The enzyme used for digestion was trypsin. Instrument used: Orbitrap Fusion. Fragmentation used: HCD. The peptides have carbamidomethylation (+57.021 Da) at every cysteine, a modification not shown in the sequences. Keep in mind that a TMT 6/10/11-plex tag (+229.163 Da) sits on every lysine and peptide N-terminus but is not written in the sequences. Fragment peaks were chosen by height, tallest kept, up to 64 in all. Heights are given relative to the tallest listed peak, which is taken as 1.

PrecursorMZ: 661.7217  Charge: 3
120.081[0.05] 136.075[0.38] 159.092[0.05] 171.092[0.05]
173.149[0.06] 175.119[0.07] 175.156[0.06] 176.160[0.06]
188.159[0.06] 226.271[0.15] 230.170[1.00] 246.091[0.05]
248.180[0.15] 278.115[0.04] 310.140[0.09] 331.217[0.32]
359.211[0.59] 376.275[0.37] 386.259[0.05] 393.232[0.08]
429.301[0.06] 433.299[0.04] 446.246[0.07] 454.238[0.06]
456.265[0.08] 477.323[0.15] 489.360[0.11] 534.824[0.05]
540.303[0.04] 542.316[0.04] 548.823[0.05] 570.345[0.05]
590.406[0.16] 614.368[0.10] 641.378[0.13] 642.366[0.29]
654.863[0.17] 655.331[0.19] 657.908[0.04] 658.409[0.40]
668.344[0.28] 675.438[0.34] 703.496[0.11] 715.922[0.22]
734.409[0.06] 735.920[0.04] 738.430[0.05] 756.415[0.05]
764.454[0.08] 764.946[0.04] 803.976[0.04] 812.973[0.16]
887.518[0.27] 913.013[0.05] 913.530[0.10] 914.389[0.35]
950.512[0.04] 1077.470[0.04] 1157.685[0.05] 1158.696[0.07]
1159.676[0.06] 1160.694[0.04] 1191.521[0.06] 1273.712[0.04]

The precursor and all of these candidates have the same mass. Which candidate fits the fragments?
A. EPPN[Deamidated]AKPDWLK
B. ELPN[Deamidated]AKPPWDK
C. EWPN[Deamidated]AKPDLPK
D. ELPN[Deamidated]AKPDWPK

EPPN[Deamidated]AKPDWLK (A).

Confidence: very high, 99%
Fragment annotation:
ion	m/z
y1	376.275
y2	489.360
y3	675.438
y5	887.518
y7 2+	658.409
y8 2+	715.922
y9 2+	764.454
y10 2+	812.973
y10 3+	542.316
b1	359.211
b2	456.265
b4	668.344
b6 2+	548.823
b8 2+	654.863
y10-H2O 2+	803.976
a1	331.217
internal PPN[Deamidated]	310.140
internal AK	429.301
internal KPD	570.345
internal PN[Deamidated]AK	641.378
internal PPN[Deamidated]AK	738.430
immonium W	159.092
cleaved tag	230.170